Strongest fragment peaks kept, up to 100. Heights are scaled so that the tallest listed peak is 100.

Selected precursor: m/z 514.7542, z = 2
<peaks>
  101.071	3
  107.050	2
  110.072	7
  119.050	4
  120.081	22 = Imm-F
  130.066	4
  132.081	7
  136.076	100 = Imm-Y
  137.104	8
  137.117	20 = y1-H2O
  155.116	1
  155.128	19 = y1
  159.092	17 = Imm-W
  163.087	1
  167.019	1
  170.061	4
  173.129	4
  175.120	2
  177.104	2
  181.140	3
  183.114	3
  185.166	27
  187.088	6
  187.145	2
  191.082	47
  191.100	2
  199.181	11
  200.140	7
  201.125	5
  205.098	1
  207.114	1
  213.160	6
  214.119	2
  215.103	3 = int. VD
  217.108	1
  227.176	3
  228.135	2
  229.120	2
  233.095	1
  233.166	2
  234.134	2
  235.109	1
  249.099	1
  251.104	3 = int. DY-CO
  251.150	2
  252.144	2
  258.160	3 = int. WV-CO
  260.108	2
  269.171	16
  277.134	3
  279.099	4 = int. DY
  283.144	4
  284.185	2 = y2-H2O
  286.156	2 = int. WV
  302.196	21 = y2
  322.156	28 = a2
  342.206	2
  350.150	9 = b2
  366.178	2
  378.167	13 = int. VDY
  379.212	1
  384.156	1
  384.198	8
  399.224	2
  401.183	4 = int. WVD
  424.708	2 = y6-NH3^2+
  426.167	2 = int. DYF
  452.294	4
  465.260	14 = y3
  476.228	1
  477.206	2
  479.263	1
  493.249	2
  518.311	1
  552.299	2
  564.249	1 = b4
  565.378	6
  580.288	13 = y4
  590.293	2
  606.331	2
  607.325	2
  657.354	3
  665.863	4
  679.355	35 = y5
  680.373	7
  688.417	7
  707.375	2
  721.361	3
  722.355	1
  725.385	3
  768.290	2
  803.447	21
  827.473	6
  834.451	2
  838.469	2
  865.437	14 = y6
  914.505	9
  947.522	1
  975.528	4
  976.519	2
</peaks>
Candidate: YWVDYFK[+8.0142] 0.99
Modifications: a heavy SILAC label on K7
Matched intensity: 51%
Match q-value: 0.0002
Taxon: Homo sapiens

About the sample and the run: The sample analysed here came from Homo sapiens. Sample details: strain: SNU-16; material: cells; health: stomach cancer; fraction: fraction 6. Proteins were digested with trypsin. The spectra come from Q Exactive, and fragmentation was by HCD.